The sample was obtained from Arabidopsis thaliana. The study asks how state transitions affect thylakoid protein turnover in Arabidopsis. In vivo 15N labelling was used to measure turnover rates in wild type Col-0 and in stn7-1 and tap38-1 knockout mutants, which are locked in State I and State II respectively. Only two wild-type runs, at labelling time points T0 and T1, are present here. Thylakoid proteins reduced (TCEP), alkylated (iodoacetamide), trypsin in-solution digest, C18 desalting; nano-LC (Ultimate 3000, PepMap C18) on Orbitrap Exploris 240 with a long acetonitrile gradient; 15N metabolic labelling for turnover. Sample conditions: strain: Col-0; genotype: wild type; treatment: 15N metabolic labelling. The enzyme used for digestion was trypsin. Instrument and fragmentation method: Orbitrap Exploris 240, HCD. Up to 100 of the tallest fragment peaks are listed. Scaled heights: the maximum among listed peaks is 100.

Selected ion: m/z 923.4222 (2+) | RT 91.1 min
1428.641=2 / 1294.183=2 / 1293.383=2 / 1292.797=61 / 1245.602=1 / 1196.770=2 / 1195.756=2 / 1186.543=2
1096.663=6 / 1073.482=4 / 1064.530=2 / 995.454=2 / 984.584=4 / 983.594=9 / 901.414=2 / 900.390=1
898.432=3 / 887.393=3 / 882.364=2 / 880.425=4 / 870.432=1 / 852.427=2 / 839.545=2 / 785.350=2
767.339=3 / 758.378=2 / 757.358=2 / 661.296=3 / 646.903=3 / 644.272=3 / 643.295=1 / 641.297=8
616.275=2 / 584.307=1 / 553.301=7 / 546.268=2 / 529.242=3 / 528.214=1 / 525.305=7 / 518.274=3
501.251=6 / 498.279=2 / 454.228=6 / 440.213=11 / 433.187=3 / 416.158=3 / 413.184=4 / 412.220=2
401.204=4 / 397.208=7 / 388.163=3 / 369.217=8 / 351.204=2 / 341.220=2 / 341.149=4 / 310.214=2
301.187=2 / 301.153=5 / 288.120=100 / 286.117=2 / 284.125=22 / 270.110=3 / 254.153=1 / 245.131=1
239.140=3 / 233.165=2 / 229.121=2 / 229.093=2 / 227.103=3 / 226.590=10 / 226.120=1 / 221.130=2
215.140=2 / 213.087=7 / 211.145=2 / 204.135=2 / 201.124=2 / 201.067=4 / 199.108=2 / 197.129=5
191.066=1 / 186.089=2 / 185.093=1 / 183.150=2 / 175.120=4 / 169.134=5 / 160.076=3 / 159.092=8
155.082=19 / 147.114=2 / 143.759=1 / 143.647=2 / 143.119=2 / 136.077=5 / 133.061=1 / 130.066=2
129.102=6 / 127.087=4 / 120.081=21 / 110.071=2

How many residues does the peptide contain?
18 amino acid residues.

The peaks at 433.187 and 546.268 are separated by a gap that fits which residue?
The gap equals 113.081 and corresponds to leucine or isoleucine (L/I), which has a residue mass of 113.084.

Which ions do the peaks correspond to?
120.08 is F immonium | 159.09 is W immonium | 191.07 is y2 | 229.09 is int. GGN | 270.11 is y3-H2O | 286.12 is b4 | 288.12 is y3 | 401.20 is y4 | 413.18 is int. PEW | 416.16 is b5-NH3 | 433.19 is b5 | 518.27 is a6 | 528.21 is int. DPEW | 529.24 is b6-NH3 | 546.27 is b6 | 641.30 is int. PEWLD | 643.30 is b7-H2O | 644.27 is b7-NH3 | 661.30 is b7 | 887.39 is b9 | 1073.48 is b10 | 1186.54 is b11

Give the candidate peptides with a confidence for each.
GGGNFLDPEWLDGSLPGD
Est. probability: 99%
Alternative assignments: none

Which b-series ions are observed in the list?
b4, b5, b6, b7, b9, b10 and b11.

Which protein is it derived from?
Chlorophyll a-b binding protein, chloroplastic (AN1_LOCUS1714, A0A654EA44), residues 63 to 80 (other genes whose proteins hold it: 3).